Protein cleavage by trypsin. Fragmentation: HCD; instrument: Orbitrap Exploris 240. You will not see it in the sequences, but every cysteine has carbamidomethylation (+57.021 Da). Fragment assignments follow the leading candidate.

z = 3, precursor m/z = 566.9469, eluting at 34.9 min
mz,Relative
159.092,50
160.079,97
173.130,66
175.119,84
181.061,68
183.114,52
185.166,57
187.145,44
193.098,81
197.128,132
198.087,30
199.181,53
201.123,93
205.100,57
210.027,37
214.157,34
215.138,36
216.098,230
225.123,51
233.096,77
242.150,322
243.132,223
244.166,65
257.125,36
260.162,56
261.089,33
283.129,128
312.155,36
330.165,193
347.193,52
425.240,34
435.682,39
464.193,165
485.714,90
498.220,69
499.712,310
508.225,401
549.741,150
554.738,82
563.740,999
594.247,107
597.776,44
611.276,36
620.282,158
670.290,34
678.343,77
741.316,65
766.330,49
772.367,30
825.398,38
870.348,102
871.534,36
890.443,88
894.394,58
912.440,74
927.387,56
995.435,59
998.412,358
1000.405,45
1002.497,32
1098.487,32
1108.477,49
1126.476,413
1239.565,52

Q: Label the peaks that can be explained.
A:
y2 +QL	260.16
y3 +S	347.19
b2 +MT	233.10
b5 +SHH	594.25
b6 +F	741.32
b7 +E	870.35
b7(2+)	435.68
b8 +G	927.39
b8(2+)	464.19
b9 +A	998.41
b9(2+)	499.71
b10 +Q	1126.48
b10(2+)	563.74
b11 +I	1239.57
b11(2+)	620.28
y2-H2O	242.15
y2-NH3	243.13
y3-NH3	330.17
b10-H2O	1108.48
b10-H2O(2+)	554.74
b11-H2O(2+)	611.28
a2	205.10
a10	1098.49
internal LS-CO	173.13
internal LS-H2O	183.11
internal SQ-H2O	198.09
internal LS	201.12
internal SQ	216.10
internal GAQ	257.13

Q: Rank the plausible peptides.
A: MTSHHFEGAQILSQL [almost certain]

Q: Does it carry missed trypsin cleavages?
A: No.